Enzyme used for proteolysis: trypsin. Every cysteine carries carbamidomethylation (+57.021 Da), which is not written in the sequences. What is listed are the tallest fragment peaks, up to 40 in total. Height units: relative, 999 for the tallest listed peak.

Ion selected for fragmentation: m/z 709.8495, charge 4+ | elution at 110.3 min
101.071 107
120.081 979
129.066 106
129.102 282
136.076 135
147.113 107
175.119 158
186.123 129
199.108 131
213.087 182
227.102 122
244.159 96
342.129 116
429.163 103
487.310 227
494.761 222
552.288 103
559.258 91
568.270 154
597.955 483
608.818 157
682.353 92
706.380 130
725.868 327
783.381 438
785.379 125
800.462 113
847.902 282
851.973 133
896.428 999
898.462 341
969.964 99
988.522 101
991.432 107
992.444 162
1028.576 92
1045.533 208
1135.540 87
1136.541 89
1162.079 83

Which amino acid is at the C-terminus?
Arginine (R)

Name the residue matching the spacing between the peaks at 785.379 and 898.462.
Difference 113.083, in line with leucine or isoleucine (L/I) (residue mass 113.084).

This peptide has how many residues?
The peptide is 27 residues long.

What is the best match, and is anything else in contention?
GAAEGKPSSLFPEDSFIDSGEIDVGRR [99%]

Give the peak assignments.
a2 = 101.071, imm F = 120.081, b2 = 129.066, y1 = 175.119, int. GK = 186.123, int. PE-CO = 199.108, int. PE = 227.102, y4++ = 244.159, int. PED = 342.129, int. PEDS = 429.163, y4 = 487.310, y9++ = 494.761, y16+++ = 597.955, y11++ = 608.818, y12++ = 682.353, y13++ = 725.868, y14++ = 783.381, b9 = 785.379, y15++ = 847.902, y16++ = 896.428, b10 = 898.462, y17++ = 969.964, y9 = 988.522, b11 = 1045.533

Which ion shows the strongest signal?
The signal at m/z 896.428 corresponds to y16++, namely the last 16 residues (PEDSFIDSGEIDVGRR), charge 2+.